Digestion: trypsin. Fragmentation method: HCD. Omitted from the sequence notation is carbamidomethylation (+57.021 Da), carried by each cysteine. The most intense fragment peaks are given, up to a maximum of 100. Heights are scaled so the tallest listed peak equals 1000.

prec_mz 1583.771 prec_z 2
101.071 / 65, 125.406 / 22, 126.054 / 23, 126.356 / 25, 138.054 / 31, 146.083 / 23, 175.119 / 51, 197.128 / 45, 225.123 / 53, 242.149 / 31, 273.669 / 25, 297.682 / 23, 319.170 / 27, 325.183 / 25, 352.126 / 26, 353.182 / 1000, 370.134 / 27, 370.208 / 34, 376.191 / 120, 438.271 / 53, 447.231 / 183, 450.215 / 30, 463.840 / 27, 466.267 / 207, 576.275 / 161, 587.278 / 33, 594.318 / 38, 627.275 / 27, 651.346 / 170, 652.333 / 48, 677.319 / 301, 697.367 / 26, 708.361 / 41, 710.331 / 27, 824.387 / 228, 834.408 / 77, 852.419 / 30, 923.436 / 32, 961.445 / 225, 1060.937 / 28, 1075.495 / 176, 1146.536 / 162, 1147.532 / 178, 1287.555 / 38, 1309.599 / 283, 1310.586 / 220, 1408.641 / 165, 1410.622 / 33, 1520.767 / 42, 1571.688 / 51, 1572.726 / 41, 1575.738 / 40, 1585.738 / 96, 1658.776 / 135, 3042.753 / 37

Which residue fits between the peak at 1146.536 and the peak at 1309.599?
A difference of 163.063 is observed; it matches tyrosine (Y), residue mass 163.063.

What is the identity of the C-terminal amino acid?
R = arginine.

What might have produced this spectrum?
(pyro)-QLQLQGGSGLNTGSALSYVYANHFTEAGGSR [0.99]

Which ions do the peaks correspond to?
Q immonium: 101.071
y1: 175.119
a2: 197.128
b2: 225.123
internal LQ: 242.149
y3: 319.170
a3: 325.183
b3: 353.182
internal QLQ: 370.208
y4: 376.191
a4: 438.271
y5: 447.231
b4: 466.267
y6: 576.275
b5: 594.318
b6: 651.346
y7: 677.319
b7: 708.361
y8: 824.387
b9-H2O: 834.408
b9: 852.419
y9: 961.445
y10: 1075.495
y11: 1146.536
y11 13C: 1147.532
y12: 1309.599
y13: 1408.641
y15: 1658.776

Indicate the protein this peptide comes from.
Collagen alpha-3(VI) chain (COL6A3, P12111), residues 708 to 738.

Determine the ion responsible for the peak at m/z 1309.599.
The peak at m/z 1309.599 is y12: the last 12 residues (YANHFTEAGGSR), charge 1+.

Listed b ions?
b2, b3, b4, b5, b6, b7 and b9.

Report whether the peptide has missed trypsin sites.
The peptide contains none.